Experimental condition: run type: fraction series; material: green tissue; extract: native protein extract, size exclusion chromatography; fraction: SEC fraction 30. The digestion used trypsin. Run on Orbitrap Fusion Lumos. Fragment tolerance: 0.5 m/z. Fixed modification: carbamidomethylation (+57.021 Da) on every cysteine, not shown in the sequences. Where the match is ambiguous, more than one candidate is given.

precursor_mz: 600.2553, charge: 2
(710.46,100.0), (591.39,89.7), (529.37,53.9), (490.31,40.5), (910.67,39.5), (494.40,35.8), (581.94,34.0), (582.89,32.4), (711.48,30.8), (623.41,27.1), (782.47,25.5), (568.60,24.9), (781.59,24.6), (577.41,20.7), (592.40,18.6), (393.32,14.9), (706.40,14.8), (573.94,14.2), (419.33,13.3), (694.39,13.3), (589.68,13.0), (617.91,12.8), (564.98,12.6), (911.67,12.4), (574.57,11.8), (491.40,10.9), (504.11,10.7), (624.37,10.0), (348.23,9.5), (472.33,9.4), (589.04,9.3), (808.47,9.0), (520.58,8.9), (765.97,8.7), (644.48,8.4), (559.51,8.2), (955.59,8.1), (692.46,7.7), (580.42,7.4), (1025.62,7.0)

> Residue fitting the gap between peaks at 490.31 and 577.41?
Here the gap is 87.10, a match for serine (S) with its residue mass of 87.03.

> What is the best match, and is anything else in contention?
AAM[Oxidation]EASETM[Oxidation]AR
Conf.: 0.99

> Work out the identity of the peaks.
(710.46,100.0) [y6], (591.39,89.7) [precursor-18^2+], (529.37,53.9) [y9^2+], (490.31,40.5) [b5], (910.67,39.5) [y8], (494.40,35.8) [y4], (581.94,34.0) [?], (582.89,32.4) [?], (711.48,30.8) [y6 isotope], (623.41,27.1) [y5], (782.47,25.5) [?], (568.60,24.9) [?], (781.59,24.6) [y7], (577.41,20.7) [b6], (592.40,18.6) [?], (393.32,14.9) [y3], (706.40,14.8) [b7], (573.94,14.2) [?], (419.33,13.3) [b4], (694.39,13.3) [?], (589.68,13.0) [?], (617.91,12.8) [?], (564.98,12.6) [y10^2+], (911.67,12.4) [y8 isotope], (574.57,11.8) [?], (491.40,10.9) [b5 isotope], (504.11,10.7) [?], (624.37,10.0) [y5 isotope], (348.23,9.5) [?], (472.33,9.4) [b5-18], (589.04,9.3) [?], (808.47,9.0) [?], (520.58,8.9) [?], (765.97,8.7) [?], (644.48,8.4) [?], (559.51,8.2) [?], (955.59,8.1) [?], (692.46,7.7) [y6-18], (580.42,7.4) [?], (1025.62,7.0) [b10]